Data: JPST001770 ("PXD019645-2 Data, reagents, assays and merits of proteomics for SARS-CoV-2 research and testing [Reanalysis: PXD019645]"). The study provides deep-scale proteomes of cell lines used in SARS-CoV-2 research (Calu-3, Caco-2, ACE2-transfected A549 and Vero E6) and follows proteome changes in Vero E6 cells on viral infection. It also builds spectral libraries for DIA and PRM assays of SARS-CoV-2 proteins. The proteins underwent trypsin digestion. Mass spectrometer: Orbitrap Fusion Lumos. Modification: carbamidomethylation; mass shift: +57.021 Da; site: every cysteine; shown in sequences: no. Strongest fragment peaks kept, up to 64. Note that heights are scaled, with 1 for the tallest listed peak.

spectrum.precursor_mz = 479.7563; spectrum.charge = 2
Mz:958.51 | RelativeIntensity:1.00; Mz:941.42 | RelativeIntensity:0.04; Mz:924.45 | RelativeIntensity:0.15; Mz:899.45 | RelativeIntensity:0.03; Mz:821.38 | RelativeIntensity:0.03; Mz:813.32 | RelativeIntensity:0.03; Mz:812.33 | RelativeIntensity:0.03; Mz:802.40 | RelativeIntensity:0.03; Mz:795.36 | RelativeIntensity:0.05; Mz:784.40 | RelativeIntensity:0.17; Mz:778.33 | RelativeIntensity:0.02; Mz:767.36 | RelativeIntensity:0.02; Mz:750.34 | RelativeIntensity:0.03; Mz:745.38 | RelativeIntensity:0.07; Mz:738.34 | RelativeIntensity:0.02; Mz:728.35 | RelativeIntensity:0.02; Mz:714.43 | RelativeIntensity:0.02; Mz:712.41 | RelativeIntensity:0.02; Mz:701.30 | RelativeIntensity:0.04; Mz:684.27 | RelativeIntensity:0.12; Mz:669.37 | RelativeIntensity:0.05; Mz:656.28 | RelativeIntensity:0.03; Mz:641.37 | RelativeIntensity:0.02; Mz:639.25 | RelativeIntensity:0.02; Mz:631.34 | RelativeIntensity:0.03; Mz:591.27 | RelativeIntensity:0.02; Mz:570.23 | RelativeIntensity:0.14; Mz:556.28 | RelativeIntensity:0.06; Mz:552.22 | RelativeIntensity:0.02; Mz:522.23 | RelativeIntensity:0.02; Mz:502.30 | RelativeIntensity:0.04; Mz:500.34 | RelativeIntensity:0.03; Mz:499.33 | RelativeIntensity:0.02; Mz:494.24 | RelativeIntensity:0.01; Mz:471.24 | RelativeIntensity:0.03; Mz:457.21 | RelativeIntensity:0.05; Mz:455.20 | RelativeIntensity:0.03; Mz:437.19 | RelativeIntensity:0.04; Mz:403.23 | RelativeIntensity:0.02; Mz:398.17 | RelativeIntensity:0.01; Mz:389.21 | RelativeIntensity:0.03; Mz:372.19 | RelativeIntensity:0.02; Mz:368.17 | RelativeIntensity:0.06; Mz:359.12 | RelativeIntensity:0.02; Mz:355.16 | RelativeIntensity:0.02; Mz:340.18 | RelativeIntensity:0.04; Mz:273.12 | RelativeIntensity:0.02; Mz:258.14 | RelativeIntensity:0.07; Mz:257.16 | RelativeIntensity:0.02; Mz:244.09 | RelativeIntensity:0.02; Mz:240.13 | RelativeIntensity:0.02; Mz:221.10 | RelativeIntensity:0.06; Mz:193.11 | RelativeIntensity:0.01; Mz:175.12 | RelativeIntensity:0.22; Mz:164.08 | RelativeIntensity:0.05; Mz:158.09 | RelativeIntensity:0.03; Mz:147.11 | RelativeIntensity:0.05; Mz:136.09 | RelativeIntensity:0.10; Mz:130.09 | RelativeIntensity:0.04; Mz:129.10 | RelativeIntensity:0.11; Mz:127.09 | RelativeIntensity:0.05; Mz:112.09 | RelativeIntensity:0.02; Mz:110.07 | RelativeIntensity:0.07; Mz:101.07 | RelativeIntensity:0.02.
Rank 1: NGREVIDR (0.99)
PTMs: none | Formula: C38H67N15O14 | Theoretical neutral mass: 957.4992 Da | Intensity explained: 47% | Measured neutral mass: 957.498 Da | Order not shown by the fragments: N1-R3
Peak assignments:
Mz:958.51 | RelativeIntensity:1.00 | ann:precursor; Mz:941.42 | RelativeIntensity:0.04 | ann:?; Mz:924.45 | RelativeIntensity:0.15 | ann:?; Mz:899.45 | RelativeIntensity:0.03 | ann:?; Mz:821.38 | RelativeIntensity:0.03 | ann:?; Mz:813.32 | RelativeIntensity:0.03 | ann:?; Mz:812.33 | RelativeIntensity:0.03 | ann:?; Mz:802.40 | RelativeIntensity:0.03 | ann:?; Mz:795.36 | RelativeIntensity:0.05 | ann:?; Mz:784.40 | RelativeIntensity:0.17 | ann:b7; Mz:778.33 | RelativeIntensity:0.02 | ann:?; Mz:767.36 | RelativeIntensity:0.02 | ann:b7-NH3; Mz:750.34 | RelativeIntensity:0.03 | ann:?; Mz:745.38 | RelativeIntensity:0.07 | ann:?; Mz:738.34 | RelativeIntensity:0.02 | ann:?; Mz:728.35 | RelativeIntensity:0.02 | ann:?; Mz:714.43 | RelativeIntensity:0.02 | ann:?; Mz:712.41 | RelativeIntensity:0.02 | ann:?; Mz:701.30 | RelativeIntensity:0.04 | ann:?; Mz:684.27 | RelativeIntensity:0.12 | ann:?; Mz:669.37 | RelativeIntensity:0.05 | ann:b6; Mz:656.28 | RelativeIntensity:0.03 | ann:?; Mz:641.37 | RelativeIntensity:0.02 | ann:a6; Mz:639.25 | RelativeIntensity:0.02 | ann:?; Mz:631.34 | RelativeIntensity:0.03 | ann:y5; Mz:591.27 | RelativeIntensity:0.02 | ann:?; Mz:570.23 | RelativeIntensity:0.14 | ann:?; Mz:556.28 | RelativeIntensity:0.06 | ann:b5; Mz:552.22 | RelativeIntensity:0.02 | ann:?; Mz:522.23 | RelativeIntensity:0.02 | ann:?; Mz:502.30 | RelativeIntensity:0.04 | ann:y4; Mz:500.34 | RelativeIntensity:0.03 | ann:?; Mz:499.33 | RelativeIntensity:0.02 | ann:?; Mz:494.24 | RelativeIntensity:0.01 | ann:?; Mz:471.24 | RelativeIntensity:0.03 | ann:precursor-NH3^2; Mz:457.21 | RelativeIntensity:0.05 | ann:b4; Mz:455.20 | RelativeIntensity:0.03 | ann:?; Mz:437.19 | RelativeIntensity:0.04 | ann:?; Mz:403.23 | RelativeIntensity:0.02 | ann:y3; Mz:398.17 | RelativeIntensity:0.01 | ann:?; Mz:389.21 | RelativeIntensity:0.03 | ann:?; Mz:372.19 | RelativeIntensity:0.02 | ann:?; Mz:368.17 | RelativeIntensity:0.06 | ann:?; Mz:359.12 | RelativeIntensity:0.02 | ann:?; Mz:355.16 | RelativeIntensity:0.02 | ann:?; Mz:340.18 | RelativeIntensity:0.04 | ann:?; Mz:273.12 | RelativeIntensity:0.02 | ann:y2-NH3; Mz:258.14 | RelativeIntensity:0.07 | ann:?; Mz:257.16 | RelativeIntensity:0.02 | ann:?; Mz:244.09 | RelativeIntensity:0.02 | ann:?; Mz:240.13 | RelativeIntensity:0.02 | ann:?; Mz:221.10 | RelativeIntensity:0.06 | ann:?; Mz:193.11 | RelativeIntensity:0.01 | ann:?; Mz:175.12 | RelativeIntensity:0.22 | ann:y1; Mz:164.08 | RelativeIntensity:0.05 | ann:?; Mz:158.09 | RelativeIntensity:0.03 | ann:y1-NH3; Mz:147.11 | RelativeIntensity:0.05 | ann:?; Mz:136.09 | RelativeIntensity:0.10 | ann:?; Mz:130.09 | RelativeIntensity:0.04 | ann:?; Mz:129.10 | RelativeIntensity:0.11 | ann:?; Mz:127.09 | RelativeIntensity:0.05 | ann:?; Mz:112.09 | RelativeIntensity:0.02 | ann:R-NH3 immonium; Mz:110.07 | RelativeIntensity:0.07 | ann:?; Mz:101.07 | RelativeIntensity:0.02 | ann:?.